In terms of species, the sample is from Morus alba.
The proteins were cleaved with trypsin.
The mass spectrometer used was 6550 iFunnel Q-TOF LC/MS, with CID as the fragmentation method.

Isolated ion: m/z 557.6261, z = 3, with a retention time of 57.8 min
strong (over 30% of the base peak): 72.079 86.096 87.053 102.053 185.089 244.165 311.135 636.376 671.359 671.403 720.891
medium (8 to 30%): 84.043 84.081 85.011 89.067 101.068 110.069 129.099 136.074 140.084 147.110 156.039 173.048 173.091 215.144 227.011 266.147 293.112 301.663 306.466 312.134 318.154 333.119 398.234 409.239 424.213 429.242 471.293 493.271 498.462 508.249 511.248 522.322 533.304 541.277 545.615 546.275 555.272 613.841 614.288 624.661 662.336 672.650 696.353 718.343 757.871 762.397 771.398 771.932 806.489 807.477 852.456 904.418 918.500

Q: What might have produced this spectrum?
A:
1) ETVDKYEGLNLYVK	99%

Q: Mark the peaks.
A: {"86.096": "imm(L/I)", "72.079": "imm(V)", "636.376": "y5", "671.359": "y11(2+)", "720.891": "y12(2+)", "147.110": "y1", "904.418": "b8-H2O", "613.841": "y10(2+)", "84.043": "imm(E-H2O)", "806.489": "y7", "522.322": "y4", "409.239": "y3", "136.074": "imm(Y)", "541.277": "y9-NH3(2+)", "84.081": "imm(K-NH3)", "918.500": "y8-NH3", "718.343": "b6-H2O", "555.272": "b5-H2O", "762.397": "y13-H2O(2+)"}